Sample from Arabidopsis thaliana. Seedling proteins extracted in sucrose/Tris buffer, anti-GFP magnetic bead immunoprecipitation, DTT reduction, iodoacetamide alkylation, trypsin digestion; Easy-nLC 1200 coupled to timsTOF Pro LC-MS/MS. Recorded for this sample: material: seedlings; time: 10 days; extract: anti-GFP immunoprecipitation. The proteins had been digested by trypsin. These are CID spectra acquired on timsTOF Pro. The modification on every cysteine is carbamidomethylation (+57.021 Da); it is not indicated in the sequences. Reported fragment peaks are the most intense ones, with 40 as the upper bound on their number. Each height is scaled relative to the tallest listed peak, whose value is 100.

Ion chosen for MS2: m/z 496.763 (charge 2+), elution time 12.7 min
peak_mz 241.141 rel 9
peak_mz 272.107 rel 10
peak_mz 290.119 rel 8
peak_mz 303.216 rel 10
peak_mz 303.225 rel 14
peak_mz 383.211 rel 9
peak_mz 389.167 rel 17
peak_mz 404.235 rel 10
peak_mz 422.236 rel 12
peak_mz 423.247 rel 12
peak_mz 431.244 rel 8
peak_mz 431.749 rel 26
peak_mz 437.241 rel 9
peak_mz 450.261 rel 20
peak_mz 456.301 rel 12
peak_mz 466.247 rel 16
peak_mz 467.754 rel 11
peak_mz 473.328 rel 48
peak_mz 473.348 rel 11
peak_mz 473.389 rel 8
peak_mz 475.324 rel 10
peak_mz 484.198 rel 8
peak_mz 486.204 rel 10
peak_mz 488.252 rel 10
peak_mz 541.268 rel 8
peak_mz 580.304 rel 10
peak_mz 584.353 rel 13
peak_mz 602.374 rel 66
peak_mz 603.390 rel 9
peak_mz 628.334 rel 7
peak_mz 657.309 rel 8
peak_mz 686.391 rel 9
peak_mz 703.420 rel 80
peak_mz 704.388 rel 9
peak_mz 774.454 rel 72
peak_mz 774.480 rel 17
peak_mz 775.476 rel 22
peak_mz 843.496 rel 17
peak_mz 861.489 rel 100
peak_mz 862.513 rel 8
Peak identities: 303.216 -> y2 +KR, 473.328 -> y4 +GL, 602.374 -> y5 +E, 703.420 -> y6 +T, 774.454 -> y7 +A, 861.489 -> y8 +S, 431.244 -> y8++, 290.119 -> b3 +MSA, 456.301 -> y4-NH3, 584.353 -> y5-H2O, 686.391 -> y6-NH3, 422.236 -> y8-H2O++, 272.107 -> b3-H2O, 488.252 -> precursor-NH3++
Ranked matches:
#1 MSATEGLKR, probability 0.99
Modifications: none
Elemental formula: C40H73N13O14S
Bond coverage: 6 of 8
Protein: ATP synthase subunit beta, chloroplastic (atpB, P19366)
Taxon: Arabidopsis thaliana
Neutral mass: 991.511 Da
Cleavage: one end was not made by the enzyme
Order not shown by the fragments: G6-L7, K8-R9